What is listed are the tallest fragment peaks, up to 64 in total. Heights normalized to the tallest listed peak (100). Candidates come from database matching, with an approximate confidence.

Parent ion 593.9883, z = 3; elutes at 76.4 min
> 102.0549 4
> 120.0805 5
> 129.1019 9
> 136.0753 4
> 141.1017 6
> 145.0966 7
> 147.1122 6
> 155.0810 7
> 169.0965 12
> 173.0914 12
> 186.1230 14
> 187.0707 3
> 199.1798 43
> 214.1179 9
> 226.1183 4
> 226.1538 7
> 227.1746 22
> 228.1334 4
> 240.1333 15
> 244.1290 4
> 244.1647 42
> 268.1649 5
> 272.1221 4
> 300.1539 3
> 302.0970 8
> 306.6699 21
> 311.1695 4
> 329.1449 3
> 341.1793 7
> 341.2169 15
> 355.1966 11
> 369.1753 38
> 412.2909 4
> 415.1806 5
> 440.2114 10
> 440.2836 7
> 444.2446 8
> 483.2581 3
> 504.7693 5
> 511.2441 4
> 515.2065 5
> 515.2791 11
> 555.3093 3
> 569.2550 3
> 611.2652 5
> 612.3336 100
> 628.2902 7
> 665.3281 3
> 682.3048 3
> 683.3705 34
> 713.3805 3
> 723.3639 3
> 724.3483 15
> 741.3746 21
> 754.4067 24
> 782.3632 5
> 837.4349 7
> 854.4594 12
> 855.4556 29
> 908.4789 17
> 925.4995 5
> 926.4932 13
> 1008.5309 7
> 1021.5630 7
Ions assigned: {"y1 +K": 147.11, "y2 +P": 244.16, "y4 +AE": 444.24, "y5 +A": 515.28, "y6^2+ +P": 306.67, "y7 +A": 683.37, "y8 +A": 754.41, "y9 +T": 855.46, "y10 +A": 926.49, "b2 +LL": 227.17, "b3 +N": 341.22, "b4 +V": 440.28, "b5 +D": 555.31, "b6 +G": 612.33, "b7 +E": 741.37, "b8 +L": 854.46, "b9 +A": 925.50, "y1-H2O": 129.10, "y2-H2O": 226.15, "y3-H2O": 355.20, "y11-H2O": 1021.56, "b7-H2O": 723.36, "b7-NH3": 724.35, "b8-NH3": 837.43, "b10-H2O": 1008.53, "a2": 199.18, "a4": 412.29, "a7": 713.38, "int. AP-CO": 141.10, "int. AT-CO": 145.10, "int. AT-H2O": 155.08, "int. AP": 169.10, "int. AT": 173.09, "int. NV-CO": 186.12, "int. GE": 187.07, "int. NV": 214.12, "int. ATA-H2O": 226.12, "int. LN": 228.13, "int. AAP": 240.13, "int. ATA": 244.13, "int. VDG": 272.12, "int. GEL": 300.15, "int. DGE": 302.10, "int. AAPA": 311.17, "int. NVD": 329.14, "int. TAAP": 341.18, "int. PAAE": 369.18, "int. DGEL": 415.18, "imm(E)": 102.05}
ID: LLNVDGELATAAPAAEPK - 0.99
Modified residues: none
Theoretical neutral mass: 1778.9414 Da
Error: +0.9 ppm
Intensity explained: 89%
Bonds covered: 15 of 17
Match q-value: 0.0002
Protein's organism: Vibrio cholerae

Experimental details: Origin (species): Vibrio cholerae O1 biovar El Tor str. N16961. Anti-FLAG co-immunoprecipitation from mid-log LB cultures; SP3 cleanup, reduction, alkylation, trypsin digestion; nanoLC on Acclaim PepMap C18 (50 cm) coupled to Q Exactive Plus; Proteome Discoverer SequestHT search. The sample: material: cell lysate immunoprecipitate; genotype: wild type with SPA-tagged vcdP over-expression plasmid; treatment: anti-FLAG pull-down; medium: LB; time: mid-log phase. Digestion protease: trypsin. How were the spectra acquired? On Q Exactive Plus, using HCD.